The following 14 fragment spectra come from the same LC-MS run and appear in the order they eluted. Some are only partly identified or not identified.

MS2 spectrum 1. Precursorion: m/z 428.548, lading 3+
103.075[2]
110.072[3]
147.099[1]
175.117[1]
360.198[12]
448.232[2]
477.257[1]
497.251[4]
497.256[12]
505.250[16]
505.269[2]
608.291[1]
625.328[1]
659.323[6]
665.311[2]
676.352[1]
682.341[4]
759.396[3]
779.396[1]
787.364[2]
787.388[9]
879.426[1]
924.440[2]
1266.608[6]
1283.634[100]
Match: [Carbamidomethyl]-RAYGPGQHGQR
Confidence: 0.70
Competing matches: none
Labelled peaks: immonium H (110.072); y1 (175.117); y3 (360.198); b3 (448.232); a4 (477.257); y4 (497.256); b4 (505.250); y5-17 (608.291); y5 (625.328); b6 (659.323); y6-17 (665.311); y6 (682.341); y7 (779.396); b7 (787.388); b8 (924.440); precursor (1283.634)

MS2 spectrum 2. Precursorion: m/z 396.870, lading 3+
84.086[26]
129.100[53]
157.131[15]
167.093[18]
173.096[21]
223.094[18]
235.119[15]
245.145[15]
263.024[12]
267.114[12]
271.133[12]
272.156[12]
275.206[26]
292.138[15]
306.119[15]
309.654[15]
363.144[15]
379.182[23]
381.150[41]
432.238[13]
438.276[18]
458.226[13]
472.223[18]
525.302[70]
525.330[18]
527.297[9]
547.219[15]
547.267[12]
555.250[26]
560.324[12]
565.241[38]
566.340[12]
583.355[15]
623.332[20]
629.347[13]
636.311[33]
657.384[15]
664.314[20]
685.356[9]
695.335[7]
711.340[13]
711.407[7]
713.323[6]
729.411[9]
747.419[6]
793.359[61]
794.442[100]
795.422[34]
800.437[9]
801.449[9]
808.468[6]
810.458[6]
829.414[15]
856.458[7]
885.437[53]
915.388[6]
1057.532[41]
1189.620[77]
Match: GEH[Carbamidomethyl]PSVSYKK
Confidence: 0.35
Competing matches: [Carbamidomethyl]-GEHPSVSYKK (0.30); GE[Carbamidomethyl]HPSVSYKK (0.10)
Labelled peaks for the first candidate: y2 (275.206); b3-18 (363.144); b3 (381.150); y3 (438.276); y4 (525.302); b5-18 (547.219); b5 (565.241); a6 (636.311); b6 (664.314); y6 (711.407); y7 (808.468)

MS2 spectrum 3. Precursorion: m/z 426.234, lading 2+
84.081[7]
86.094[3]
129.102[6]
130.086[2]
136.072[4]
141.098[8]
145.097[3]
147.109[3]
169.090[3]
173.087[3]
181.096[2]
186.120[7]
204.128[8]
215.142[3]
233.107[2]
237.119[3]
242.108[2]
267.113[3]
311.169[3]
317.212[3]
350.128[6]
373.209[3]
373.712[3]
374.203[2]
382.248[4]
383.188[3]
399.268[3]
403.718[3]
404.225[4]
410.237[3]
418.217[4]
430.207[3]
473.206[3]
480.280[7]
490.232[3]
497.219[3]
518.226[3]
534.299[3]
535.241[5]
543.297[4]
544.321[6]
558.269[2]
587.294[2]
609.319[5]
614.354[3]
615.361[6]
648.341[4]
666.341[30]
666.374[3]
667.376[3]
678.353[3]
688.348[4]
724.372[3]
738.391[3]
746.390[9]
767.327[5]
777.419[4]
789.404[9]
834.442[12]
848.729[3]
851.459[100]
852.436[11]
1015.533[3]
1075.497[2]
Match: [Carbamidomethyl]-KGEYLGK
Confidence: 0.40
Competing matches: K[Carbamidomethyl]GEYLGK (0.15)
Labelled peaks for the first candidate: immonium K-17 (84.081); immonium L/I (86.094); y1-18 (129.102); y1-17 (130.086); immonium Y (136.072); y1 (147.109); b1 (186.120); y3 (317.212); y4 (480.280); b4-17 (518.226); b4 (535.241); y5 (609.319); b5 (648.341); y6 (666.341); precursor (851.459)

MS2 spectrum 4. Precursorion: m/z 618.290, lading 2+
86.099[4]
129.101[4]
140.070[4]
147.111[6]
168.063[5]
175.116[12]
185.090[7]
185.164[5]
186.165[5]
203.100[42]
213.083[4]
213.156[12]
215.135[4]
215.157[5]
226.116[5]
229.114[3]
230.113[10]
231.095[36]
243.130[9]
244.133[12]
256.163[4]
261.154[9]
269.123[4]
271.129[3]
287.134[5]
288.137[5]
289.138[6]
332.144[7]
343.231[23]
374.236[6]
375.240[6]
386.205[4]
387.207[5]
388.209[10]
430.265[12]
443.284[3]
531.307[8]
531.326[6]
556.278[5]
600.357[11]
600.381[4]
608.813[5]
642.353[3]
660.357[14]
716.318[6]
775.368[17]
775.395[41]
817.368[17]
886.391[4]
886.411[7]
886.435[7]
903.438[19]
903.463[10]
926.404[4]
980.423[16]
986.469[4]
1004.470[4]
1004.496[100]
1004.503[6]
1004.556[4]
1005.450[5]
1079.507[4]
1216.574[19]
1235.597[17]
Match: TETQDETSPVK as its M+1 isotope
Confidence: 0.99
Competing matches: none
Labelled peaks: y1-18 (129.101); y1 (147.111); SP internal (185.090); a2 (203.100); TQ internal (230.113); b2 (231.095); b3 (332.144); y3 (343.231); y4 (430.265); y5 (531.307); y6-18 (642.353); y6 (660.357); y7 (775.395); y8-17 (886.411); y8 (903.438); y9-18 (986.469); y9 (1004.496)

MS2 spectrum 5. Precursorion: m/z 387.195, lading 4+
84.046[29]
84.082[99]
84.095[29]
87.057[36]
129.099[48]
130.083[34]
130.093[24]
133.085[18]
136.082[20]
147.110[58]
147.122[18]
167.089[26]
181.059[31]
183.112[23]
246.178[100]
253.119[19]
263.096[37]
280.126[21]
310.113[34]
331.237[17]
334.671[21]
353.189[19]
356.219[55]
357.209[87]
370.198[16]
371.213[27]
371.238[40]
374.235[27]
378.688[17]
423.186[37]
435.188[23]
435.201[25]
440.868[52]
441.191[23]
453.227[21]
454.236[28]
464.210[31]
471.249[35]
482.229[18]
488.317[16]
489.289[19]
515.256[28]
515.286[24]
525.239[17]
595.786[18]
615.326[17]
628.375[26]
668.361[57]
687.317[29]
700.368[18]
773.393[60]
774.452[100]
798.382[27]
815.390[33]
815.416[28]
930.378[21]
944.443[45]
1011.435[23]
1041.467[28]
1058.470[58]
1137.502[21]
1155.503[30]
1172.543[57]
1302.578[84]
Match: [Carbamidomethyl]-KYTIHDENNQVK
Confidence: 0.55
Competing matches: KYTIH[Carbamidomethyl]DENNQVK (0.10)
Labelled peaks for the first candidate: y1-18 (129.099); y1-17 (130.083); y1 (147.110); y2 (246.178); y3-17 (357.209); y3 (374.235); b7-17(2+) (464.210); y4-17 (471.249); YTIH internal (515.256); b5 (700.368); b6-17 (798.382); b6 (815.416); b7 (944.443); b8-17 (1041.467); b8 (1058.470); b9-17 (1155.503); b9 (1172.543)

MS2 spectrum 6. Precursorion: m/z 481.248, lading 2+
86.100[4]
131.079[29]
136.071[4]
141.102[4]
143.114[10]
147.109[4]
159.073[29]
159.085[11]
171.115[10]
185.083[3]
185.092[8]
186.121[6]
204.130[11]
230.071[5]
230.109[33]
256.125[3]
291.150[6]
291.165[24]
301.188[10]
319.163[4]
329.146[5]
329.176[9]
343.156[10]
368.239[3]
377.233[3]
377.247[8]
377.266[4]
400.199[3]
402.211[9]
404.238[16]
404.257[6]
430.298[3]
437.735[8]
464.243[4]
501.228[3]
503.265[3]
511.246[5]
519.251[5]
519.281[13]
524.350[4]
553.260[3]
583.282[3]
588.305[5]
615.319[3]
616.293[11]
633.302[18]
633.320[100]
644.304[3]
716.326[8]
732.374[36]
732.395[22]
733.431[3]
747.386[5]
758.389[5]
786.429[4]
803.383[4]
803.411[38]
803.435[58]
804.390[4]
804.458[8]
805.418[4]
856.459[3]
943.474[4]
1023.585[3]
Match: not identified

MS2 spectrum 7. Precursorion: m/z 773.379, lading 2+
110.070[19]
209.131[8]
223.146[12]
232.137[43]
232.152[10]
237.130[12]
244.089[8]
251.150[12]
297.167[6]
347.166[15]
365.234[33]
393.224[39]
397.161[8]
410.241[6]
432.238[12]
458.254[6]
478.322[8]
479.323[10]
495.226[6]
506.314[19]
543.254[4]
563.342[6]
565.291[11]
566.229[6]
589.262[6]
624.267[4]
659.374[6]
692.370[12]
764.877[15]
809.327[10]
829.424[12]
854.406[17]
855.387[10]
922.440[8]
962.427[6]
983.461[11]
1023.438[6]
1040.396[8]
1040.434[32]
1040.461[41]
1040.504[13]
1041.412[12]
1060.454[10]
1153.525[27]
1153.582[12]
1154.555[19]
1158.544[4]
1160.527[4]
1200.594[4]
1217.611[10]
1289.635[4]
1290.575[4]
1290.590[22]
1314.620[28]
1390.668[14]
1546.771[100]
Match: GVVHIGEHQNQN[Deamidated]GR
Confidence: 0.99
Competing matches: none
Labelled peaks: immonium H (110.070); y2 (232.137); y3 (347.166); b4 (393.224); b5 (506.314); y5 (589.262); b7 (692.370); precursor-17(2+) (764.877); b8 (829.424); y9-17 (1023.438); y9 (1040.461); y10 (1153.525); y11 (1290.590); b12 (1314.620)

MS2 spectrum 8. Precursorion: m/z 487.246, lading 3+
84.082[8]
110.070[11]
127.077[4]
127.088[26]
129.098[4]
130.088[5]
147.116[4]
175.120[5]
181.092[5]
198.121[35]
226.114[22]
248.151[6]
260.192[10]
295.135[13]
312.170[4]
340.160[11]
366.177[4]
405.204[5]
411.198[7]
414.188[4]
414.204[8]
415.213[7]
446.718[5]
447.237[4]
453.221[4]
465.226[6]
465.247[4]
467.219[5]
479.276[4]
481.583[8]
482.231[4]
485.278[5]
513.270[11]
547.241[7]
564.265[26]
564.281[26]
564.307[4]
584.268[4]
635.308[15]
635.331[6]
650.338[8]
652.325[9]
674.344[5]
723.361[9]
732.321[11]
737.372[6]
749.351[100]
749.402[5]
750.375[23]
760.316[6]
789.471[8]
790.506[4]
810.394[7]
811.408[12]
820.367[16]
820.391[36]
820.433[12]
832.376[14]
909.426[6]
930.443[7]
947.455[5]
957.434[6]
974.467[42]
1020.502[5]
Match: [Carbamidomethyl]-RAEVHSATEQFK
Confidence: 0.25
Competing matches: RAE[Carbamidomethyl]VHSATEQFK (0.15)
Labelled peaks for the first candidate: immonium H (110.070); y1-17 (130.088); y3-17 (405.204); b3 (414.204); b8-17(2+) (446.718); y8-18(2+) (465.226); a4 (485.278); b4 (513.270); y5-17 (635.308); b5 (650.338); y5 (652.325); y6 (723.361); b6 (737.372); y7 (810.394); y8-17 (930.443); y8 (947.455); b9-18 (1020.502)

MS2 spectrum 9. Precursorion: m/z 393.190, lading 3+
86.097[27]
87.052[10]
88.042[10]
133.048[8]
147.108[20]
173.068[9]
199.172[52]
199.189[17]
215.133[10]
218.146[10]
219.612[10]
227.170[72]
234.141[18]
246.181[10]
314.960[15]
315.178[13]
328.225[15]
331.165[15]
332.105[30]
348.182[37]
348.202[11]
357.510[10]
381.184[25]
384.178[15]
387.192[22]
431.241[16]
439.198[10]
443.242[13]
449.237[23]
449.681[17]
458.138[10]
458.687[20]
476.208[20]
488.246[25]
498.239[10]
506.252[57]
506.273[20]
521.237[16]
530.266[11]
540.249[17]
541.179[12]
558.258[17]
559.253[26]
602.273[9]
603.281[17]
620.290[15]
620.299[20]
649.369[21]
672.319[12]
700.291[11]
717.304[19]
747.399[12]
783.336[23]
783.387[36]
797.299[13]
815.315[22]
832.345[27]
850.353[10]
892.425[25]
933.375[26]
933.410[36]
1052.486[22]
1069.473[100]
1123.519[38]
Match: LLTN[Deamidated]DNGTNSK
Confidence: 0.75
Competing matches: LLTNDN[Deamidated]GTNSK (0.25)
Labelled peaks for the first candidate: immonium L/I (86.097); y2 (234.141); b3 (328.225); y3-17 (331.165); y3 (348.182); precursor-18(3+) (387.192); b4 (443.242); y4 (449.237); y9(2+) (476.208); y5-18 (488.246); y5 (506.252); y6-17 (603.281); y6 (620.299); b6 (672.319); y7-18 (717.304); y8-18 (832.345); y8 (850.353); y9-18 (933.375)

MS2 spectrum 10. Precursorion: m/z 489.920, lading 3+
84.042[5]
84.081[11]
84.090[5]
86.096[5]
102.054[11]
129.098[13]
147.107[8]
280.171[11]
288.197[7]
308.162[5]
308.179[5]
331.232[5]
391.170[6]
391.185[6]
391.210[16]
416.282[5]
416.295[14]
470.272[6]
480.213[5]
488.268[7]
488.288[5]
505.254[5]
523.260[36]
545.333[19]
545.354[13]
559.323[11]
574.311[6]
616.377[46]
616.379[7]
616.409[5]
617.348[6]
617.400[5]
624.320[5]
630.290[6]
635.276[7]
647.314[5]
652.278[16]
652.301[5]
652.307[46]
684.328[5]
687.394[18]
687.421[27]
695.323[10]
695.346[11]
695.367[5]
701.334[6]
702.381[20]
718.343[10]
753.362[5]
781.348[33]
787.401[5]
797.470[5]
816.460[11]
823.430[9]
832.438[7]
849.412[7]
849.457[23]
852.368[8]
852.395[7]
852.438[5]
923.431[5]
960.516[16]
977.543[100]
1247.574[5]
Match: [Carbamidomethyl]-HLTNEEAAEIRK
Confidence: 0.55
Competing matches: H[Carbamidomethyl]LTNEEAAEIRK (0.15)
Labelled peaks for the first candidate: immonium K-17 (84.081); immonium L/I (86.096); immonium E (102.054); b6(2+) (391.170); b3-18 (391.210); y3 (416.295); AEIR internal (470.272); b4-18 (505.254); b4 (523.260); y4 (545.333); y5 (616.377); b5-17 (635.276); b5 (652.307); y6 (687.421); b6 (781.348); y7 (816.460); b7 (852.395); b8 (923.431)

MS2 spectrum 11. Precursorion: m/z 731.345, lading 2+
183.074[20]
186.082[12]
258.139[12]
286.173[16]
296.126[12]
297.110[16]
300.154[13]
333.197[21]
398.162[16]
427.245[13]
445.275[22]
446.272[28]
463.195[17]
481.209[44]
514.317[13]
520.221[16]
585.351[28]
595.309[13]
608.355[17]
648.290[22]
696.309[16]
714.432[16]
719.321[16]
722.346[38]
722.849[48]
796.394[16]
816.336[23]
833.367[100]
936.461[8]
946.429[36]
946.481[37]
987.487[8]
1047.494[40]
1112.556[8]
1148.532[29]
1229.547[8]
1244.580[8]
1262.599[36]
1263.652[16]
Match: QANTTLNAQN[Deamidated]EEK
Confidence: 0.90
Competing matches: none
Labelled peaks: b2-17 (183.074); b4-17 (398.162); y4 (520.221); y5 (648.290); y6 (719.321); precursor-18(2+) (722.346); precursor-18(2+) iso1 (722.849); b8-18 (796.394); y7-17 (816.336); y7 (833.367); y8 (946.429); y9 (1047.494); y10 (1148.532); y11-18 (1244.580); y11 (1262.599)

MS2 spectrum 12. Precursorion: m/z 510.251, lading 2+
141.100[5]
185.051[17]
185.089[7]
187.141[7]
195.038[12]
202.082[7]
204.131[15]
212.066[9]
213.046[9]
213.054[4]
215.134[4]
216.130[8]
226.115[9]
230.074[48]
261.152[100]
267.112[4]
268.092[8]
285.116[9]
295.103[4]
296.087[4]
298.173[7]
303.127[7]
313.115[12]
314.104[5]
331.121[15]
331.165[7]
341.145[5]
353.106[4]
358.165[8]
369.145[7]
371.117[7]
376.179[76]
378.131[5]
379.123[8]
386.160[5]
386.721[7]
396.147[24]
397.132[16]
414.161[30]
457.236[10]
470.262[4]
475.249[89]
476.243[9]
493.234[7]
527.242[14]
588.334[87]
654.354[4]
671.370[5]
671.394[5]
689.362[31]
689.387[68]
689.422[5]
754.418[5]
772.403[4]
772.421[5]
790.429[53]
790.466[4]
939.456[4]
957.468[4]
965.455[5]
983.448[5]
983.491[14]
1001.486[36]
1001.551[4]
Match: DNTTIVDGK[Carbamidomethyl]
Confidence: 0.45
Competing matches: DNTTIVD[Carbamidomethyl]GK (0.25)
Labelled peaks for the first candidate: a2 (202.082); y1 (204.131); b2-18 (212.066); b2-17 (213.054); b2 (230.074); y2 (261.152); a3 (303.127); b3-18 (313.115); b3-17 (314.104); b3 (331.121); y3-18 (358.165); y3 (376.179); y7-18(2+) (386.721); b4-18 (414.161); y4-18 (457.236); y4 (475.249); b5-18 (527.242); y5 (588.334); y6-18 (671.370); y6 (689.387); y7-18 (772.421); y7 (790.429)

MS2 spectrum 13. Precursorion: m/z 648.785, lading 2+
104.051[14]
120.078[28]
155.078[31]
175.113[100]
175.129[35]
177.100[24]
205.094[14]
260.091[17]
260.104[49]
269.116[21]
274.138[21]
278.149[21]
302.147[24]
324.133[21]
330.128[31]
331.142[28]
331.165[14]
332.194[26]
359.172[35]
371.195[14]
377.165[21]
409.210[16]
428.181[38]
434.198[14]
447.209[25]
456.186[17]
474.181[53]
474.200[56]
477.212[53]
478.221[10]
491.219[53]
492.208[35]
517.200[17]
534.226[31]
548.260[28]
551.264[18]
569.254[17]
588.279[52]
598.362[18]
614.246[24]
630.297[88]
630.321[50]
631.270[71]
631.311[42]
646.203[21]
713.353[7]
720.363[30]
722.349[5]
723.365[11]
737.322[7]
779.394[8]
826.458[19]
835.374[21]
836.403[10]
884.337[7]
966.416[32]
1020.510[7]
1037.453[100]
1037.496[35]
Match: MQAMDTATN[Deamidated]NAK
Confidence: 0.85
Competing matches: none
Labelled peaks: immonium M (104.051); b2 (260.104); b3 (331.142); y3 (332.194); y5 (548.260); y7 (720.363); y8 (835.374); y9 (966.416); y10 (1037.453)

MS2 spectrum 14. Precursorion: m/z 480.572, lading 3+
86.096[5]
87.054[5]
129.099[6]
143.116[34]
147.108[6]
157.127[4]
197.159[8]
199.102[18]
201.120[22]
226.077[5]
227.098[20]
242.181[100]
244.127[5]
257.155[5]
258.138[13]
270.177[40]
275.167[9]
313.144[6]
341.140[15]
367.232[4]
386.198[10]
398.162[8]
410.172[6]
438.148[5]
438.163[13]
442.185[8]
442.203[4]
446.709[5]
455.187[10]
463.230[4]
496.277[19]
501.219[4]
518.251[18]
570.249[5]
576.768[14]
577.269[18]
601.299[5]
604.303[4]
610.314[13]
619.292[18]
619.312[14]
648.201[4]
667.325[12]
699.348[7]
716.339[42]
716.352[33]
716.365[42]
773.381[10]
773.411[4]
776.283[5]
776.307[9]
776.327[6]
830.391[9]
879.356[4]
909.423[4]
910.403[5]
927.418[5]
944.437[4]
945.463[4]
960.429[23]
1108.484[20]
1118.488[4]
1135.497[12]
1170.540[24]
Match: [Carbamidomethyl]-LVPENGGPTNEQK
Confidence: 0.70
Competing matches: none
Labelled peaks: immonium L/I (86.096); immonium N (87.054); a1 (143.116); a2 (242.181); y2-17 (258.138); b2 (270.177); y2 (275.167); PEN internal (341.140); b3 (367.232); y3-18 (386.198); PENG internal (398.162); PENGG internal (455.187); b4 (496.277); y4-17 (501.219); y4 (518.251); PTNEQ internal (570.249); y11-18(2+) (576.768); y11-17(2+) (577.269); y5-18 (601.299); b5 (610.314); y5 (619.312); b6 (667.325); y6 (716.352); y7 (773.381); y8 (830.391); y9-17 (927.418); y9 (944.437); y11 (1170.540)

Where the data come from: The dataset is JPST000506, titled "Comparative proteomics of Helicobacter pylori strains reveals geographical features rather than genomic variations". Sample details: organism: Helicobacter pylori. The digest was prepared with trypsin.